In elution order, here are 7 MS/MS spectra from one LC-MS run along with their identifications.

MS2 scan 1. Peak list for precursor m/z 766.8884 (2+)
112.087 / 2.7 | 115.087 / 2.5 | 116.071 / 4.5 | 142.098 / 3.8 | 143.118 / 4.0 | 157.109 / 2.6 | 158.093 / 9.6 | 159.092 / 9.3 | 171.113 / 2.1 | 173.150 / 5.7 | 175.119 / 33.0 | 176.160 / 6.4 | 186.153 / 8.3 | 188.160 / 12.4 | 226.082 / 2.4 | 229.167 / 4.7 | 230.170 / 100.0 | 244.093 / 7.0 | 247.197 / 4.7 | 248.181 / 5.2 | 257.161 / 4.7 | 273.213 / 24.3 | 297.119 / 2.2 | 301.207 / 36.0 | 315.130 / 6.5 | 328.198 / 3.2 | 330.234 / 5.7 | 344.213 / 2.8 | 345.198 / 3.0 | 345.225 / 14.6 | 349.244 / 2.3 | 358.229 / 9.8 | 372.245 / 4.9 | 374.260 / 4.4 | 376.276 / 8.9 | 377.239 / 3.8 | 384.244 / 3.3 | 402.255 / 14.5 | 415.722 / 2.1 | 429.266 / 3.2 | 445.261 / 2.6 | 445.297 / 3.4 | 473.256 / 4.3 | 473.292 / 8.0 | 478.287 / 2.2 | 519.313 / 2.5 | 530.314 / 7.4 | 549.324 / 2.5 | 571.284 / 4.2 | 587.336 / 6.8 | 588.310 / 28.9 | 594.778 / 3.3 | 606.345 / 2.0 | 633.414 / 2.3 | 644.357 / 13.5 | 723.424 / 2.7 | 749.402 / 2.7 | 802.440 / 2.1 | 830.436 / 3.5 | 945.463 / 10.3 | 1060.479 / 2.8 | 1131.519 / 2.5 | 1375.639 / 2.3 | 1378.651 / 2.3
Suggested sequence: [TMT6plex]-ATAGGGWDNEAVR (99%)
Measured neutral mass: 1531.762 Da
Ion assignments: 230.170: whole tag, 301.207: b1, 175.119: y1, 588.310: y5, 273.213: a1, 345.225: y3, 402.255: b2, 644.357: b6, 945.463: b8, 158.093: y1-NH3, 159.092: imm(W), 473.292: b3, 530.314: b4, 244.093: internal-NE, 587.336: b5, 315.130: internal-NEA, 257.161: y2-NH3, 374.260: a2, 571.284: y5-NH3, 143.118: internal-AV-CO, 830.436: b7, 445.297: a3, 384.244: b2-H2O, 328.198: y3-NH3, 1060.479: y10, 112.087: imm(R-NH3), 157.109: y1-H2O, 1131.519: y11, 226.082: internal-NE-H2O, 297.119: internal-NEA-H2O, 802.440: a7, 171.113: internal-AV

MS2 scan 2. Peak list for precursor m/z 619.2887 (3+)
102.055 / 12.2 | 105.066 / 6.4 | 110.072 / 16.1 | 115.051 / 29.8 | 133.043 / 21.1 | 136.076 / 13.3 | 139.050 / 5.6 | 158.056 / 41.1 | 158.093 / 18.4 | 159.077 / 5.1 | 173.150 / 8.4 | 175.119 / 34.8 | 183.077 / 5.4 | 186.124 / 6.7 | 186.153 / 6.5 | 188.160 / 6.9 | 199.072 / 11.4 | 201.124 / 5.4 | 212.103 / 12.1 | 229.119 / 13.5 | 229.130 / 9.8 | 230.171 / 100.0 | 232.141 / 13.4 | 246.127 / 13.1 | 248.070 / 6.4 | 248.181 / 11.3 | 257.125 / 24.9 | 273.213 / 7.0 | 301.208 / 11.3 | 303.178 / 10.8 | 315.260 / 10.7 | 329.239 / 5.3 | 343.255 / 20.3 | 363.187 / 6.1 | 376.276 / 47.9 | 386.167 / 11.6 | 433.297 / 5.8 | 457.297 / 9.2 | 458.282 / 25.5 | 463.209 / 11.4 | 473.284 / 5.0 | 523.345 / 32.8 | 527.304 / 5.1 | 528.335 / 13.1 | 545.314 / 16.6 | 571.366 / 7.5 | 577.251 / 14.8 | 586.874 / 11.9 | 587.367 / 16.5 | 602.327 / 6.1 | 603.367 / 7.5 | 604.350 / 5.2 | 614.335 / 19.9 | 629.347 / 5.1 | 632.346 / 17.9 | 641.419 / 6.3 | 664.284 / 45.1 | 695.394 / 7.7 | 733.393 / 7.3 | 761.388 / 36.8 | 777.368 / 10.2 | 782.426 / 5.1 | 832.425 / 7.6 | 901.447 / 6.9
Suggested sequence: [TMT6plex]-LDSSEASC[Carbamidomethyl]ISNC[Carbamidomethyl]AGR (99%)
Measured neutral mass: 1854.844 Da
Ion assignments: 230.171: whole tag, 664.284: y6, 761.388: b5, 175.119: y1, 458.282: b2, 133.043: imm(C(cam)), 343.255: b1, 614.335: b4-H2O, 158.093: y1-NH3, 632.346: b4, 545.314: b3, 577.251: y5, 232.141: y2, 102.055: imm(E), 463.209: y4, 303.178: y3, 315.260: a1, 777.368: y7, 832.425: b6, 733.393: a5, 901.447: b7-H2O, 604.350: a4, 527.304: b3-H2O

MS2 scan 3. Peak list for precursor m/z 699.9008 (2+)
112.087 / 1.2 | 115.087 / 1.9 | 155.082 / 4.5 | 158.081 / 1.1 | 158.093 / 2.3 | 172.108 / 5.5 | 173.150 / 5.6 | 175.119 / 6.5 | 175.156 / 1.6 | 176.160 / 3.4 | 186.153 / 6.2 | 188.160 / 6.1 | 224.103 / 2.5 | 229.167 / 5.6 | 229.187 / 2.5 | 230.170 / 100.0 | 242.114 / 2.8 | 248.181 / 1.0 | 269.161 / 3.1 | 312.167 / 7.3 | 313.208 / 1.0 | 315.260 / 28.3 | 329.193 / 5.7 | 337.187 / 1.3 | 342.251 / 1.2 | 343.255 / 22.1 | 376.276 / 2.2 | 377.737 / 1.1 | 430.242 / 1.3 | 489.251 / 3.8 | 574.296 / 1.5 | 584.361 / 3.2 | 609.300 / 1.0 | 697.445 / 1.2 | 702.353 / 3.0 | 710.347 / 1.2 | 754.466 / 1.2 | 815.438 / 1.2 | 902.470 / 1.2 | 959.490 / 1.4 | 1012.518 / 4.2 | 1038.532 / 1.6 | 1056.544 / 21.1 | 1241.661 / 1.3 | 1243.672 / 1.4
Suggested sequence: [TMT6plex]-LPGSIGAGSTPGR (99%)
Measured neutral mass: 1397.787 Da
Ion assignments: 230.170: whole tag, 315.260: a1, 343.255: b1, 1056.544: y12, 312.167: y3-NH3, 175.119: y1, 329.193: y3, 584.361: b4, 702.353: y8, 242.114: internal-PGS, 224.103: internal-PGS-H2O, 158.093: y1-NH3, 1038.532: y12-H2O, 574.296: y6, 959.490: y11, 430.242: y4, 902.470: y10, 112.087: imm(R-NH3), 754.466: b6, 815.438: y9, 697.445: b5

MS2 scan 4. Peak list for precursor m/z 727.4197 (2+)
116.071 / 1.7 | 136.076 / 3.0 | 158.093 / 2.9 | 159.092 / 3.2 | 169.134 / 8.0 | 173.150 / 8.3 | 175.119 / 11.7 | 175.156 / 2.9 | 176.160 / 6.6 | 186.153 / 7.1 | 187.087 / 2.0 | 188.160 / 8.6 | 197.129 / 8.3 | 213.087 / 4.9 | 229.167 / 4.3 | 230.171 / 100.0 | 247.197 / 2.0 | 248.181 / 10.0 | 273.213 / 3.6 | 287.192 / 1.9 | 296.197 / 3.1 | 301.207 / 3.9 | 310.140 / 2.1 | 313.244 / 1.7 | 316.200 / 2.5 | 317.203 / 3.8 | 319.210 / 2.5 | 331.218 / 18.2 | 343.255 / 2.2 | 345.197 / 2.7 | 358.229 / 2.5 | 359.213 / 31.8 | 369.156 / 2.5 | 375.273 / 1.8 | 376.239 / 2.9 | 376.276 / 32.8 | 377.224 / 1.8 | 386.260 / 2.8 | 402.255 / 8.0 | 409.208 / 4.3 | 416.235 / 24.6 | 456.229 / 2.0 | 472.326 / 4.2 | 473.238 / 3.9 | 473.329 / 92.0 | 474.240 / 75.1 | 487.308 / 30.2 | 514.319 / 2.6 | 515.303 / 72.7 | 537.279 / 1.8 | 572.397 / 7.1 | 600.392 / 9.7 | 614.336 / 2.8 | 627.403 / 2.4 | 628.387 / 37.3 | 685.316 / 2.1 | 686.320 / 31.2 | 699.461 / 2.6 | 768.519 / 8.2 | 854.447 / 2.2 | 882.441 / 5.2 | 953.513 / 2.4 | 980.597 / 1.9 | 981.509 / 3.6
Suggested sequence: [TMT6plex]-EDPDPVVPK[TMT6plex] (99%)
Measured neutral mass: 1452.825 Da
Ion assignments: 230.171: whole tag, 473.329: y2, 474.240: b2, 376.276: y1, 359.213: b1, 686.320: b4, 331.218: a1, 197.129: internal-PV, 768.519: y5, 169.134: internal-PV-CO, 572.397: y3, 882.441: b6, 213.087: internal-DP, 409.208: internal-PDPV, 981.509: b7, 296.197: internal-PVV, 953.513: a7, 854.447: a6, 310.140: internal-PDP, 456.229: b2-H2O, 980.597: y7

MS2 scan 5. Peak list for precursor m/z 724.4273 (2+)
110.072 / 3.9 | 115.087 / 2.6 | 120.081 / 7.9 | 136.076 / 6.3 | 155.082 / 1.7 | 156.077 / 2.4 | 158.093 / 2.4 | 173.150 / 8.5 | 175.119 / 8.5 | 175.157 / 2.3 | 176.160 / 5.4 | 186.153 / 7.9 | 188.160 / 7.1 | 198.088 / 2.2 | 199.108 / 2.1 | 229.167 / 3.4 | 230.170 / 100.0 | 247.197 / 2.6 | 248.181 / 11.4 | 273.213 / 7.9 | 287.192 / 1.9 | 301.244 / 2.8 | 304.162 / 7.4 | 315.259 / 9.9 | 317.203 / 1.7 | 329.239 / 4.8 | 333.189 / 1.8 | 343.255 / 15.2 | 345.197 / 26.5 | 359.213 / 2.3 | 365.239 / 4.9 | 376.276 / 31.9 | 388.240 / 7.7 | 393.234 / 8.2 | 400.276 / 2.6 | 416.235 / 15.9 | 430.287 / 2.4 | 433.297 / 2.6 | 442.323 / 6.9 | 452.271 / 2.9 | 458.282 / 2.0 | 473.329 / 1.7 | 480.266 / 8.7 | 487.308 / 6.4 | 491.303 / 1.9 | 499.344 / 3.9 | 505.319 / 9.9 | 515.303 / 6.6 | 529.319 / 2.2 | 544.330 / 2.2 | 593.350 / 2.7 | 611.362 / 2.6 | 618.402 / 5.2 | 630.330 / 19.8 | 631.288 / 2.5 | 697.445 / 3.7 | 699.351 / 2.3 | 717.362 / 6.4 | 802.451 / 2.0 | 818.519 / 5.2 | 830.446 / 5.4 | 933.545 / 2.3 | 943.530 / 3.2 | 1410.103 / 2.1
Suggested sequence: [TMT6plex]-DAVDSLIEK[TMT6plex] (99%)
Measured neutral mass: 1446.840 Da
Ion assignments: 230.170: whole tag, 376.276: y1, 345.197: b1, 630.330: b4, 416.235: b2, 505.319: y2, 388.240: a2, 515.303: b3, 487.308: a3, 717.362: b5, 830.446: b6, 618.402: y3, 818.519: y5, 943.530: b7, 933.545: y6, 699.351: b5-H2O, 802.451: a6, 317.203: a1

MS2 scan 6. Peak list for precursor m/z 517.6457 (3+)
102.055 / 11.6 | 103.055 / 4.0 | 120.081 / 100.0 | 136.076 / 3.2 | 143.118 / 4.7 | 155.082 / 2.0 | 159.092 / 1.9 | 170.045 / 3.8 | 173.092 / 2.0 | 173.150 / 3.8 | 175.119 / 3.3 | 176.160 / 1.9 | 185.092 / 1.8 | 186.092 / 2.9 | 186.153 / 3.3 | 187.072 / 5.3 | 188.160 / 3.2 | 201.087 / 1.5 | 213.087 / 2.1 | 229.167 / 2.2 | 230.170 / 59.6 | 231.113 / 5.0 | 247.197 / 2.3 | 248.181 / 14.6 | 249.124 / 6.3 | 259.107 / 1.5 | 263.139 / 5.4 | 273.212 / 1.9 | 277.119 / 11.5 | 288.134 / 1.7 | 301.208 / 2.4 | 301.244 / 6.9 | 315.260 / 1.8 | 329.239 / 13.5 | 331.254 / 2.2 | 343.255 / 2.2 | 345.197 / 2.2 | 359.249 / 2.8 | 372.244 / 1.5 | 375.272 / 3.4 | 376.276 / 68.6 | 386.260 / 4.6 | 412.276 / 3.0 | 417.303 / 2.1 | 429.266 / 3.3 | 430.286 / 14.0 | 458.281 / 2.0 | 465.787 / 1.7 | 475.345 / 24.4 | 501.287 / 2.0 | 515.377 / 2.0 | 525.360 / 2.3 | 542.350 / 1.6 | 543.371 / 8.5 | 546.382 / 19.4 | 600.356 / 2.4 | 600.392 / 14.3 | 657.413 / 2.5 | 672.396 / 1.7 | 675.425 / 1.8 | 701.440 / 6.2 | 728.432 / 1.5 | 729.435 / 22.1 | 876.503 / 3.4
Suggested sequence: [TMT6plex]-VTLGEFEAVK[TMT6plex] (99%)
Measured neutral mass: 1549.915 Da
Ion assignments: 120.081: imm(F), 376.276: y1, 230.170: whole tag, 475.345: y2, 729.435: b5, 546.382: y3, 600.392: b4, 430.286: b2, 329.239: b1, 102.055: imm(E), 277.119: internal-EF, 543.371: b3, 301.244: a1, 249.124: internal-EF-CO, 701.440: a5, 187.072: internal-GE, 876.503: b6, 412.276: b2-H2O, 359.249: y1-NH3, 657.413: y4-H2O, 525.360: b3-H2O, 173.092: internal-EA-CO, 515.377: a3, 675.425: y4, 201.087: internal-EA, 259.107: internal-EF-H2O

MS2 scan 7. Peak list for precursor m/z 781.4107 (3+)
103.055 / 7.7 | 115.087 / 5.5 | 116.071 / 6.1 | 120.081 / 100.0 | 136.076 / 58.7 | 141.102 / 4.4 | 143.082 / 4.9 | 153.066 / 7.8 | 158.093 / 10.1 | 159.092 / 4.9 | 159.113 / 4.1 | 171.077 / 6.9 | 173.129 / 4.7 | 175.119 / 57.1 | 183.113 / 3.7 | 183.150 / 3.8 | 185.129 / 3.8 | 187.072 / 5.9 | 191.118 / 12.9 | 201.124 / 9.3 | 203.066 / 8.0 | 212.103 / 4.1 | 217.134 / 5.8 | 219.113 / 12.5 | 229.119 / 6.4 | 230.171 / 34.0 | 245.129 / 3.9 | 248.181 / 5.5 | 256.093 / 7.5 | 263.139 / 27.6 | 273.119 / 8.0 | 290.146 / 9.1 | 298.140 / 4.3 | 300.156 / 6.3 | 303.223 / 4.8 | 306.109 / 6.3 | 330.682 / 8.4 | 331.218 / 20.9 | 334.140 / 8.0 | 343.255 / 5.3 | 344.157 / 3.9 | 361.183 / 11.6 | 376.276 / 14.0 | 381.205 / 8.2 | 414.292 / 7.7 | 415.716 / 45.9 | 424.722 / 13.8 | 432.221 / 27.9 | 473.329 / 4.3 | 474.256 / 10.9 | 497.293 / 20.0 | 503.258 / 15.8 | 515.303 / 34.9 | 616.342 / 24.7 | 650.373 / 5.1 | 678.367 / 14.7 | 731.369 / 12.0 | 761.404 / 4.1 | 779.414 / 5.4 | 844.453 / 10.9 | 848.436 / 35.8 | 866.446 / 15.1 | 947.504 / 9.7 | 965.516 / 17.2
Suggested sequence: [TMT6plex]-TPSYTSVFADSLIDLAAADR (99%)
Measured neutral mass: 2341.210 Da
Ion assignments: 120.081: imm(F), 136.076: imm(Y), 175.119: y1, 848.436: b6-H2O, 515.303: b3, 230.171: whole tag, 432.221: y4, 616.342: y6, 331.218: b1, 497.293: b3-H2O, 965.516: b7, 503.258: y5, 866.446: b6, 678.367: b4, 191.118: internal-FA-CO, 219.113: internal-FA, 731.369: y7, 361.183: y3, 844.453: y8, 158.093: y1-NH3, 947.504: b7-H2O, 201.124: internal-SL, 290.146: y2, 203.066: internal-DS, 273.119: y2-NH3, 334.140: internal-FAD, 229.119: internal-ID, 300.156: internal-DLA, 187.072: internal-AD, 115.087: internal-AA-CO, 779.414: b5, 650.373: a4, 143.082: internal-AA, 303.223: a1, 173.129: internal-SL-CO, 761.404: b5-H2O, 344.157: y3-NH3, 185.129: internal-LA, 183.113: internal-SL-H2O

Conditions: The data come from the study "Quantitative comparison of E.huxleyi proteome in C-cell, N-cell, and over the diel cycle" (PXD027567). Source species: Emiliania huxleyi. Enzyme: trypsin. Instrument = Q Exactive HF; fragmentation = HCD.